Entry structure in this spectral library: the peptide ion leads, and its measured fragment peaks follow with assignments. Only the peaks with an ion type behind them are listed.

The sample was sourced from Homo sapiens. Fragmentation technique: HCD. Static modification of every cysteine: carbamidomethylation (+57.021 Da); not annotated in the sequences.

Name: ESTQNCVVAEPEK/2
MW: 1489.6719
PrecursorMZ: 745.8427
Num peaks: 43
101.071 6 imm Q
102.055 3 a1
129.102 5 y1-18
130.086 3 y1-17
133.042 2 imm C(cam)
147.113 12 y1
189.086 4 a2
199.071 10 b2-18
199.108 6 internal EP-28
212.103 4 internal TQ-18
217.081 6 b2
227.103 19 internal EP
230.113 11 internal TQ
232.111 3 internal CV-28
243.109 5 internal QN
258.144 5 y2-18
260.106 4 internal CV
275.081 9 internal NC
276.154 9 y2
299.135 6 internal STQ-18
300.117 7 b3-18
300.153 3 internal VAE
317.145 6 internal STQ
355.195 5 y3-18
359.175 4 internal CVV
373.208 100 y3
374.147 9 internal NCV
403.140 3 internal QNC
428.177 5 b4-18
473.216 4 internal NCVV
484.240 17 y4-18
502.249 11 y4
542.222 5 b5-18
573.286 27 y5
578.272 2 y10-18^2
672.356 26 y6
702.245 5 b6-18
703.239 3 b6-17
771.426 12 y7
931.457 10 y8
1045.498 18 y9
1156.529 5 y10-17
1173.542 3 y10
Confidence: 99%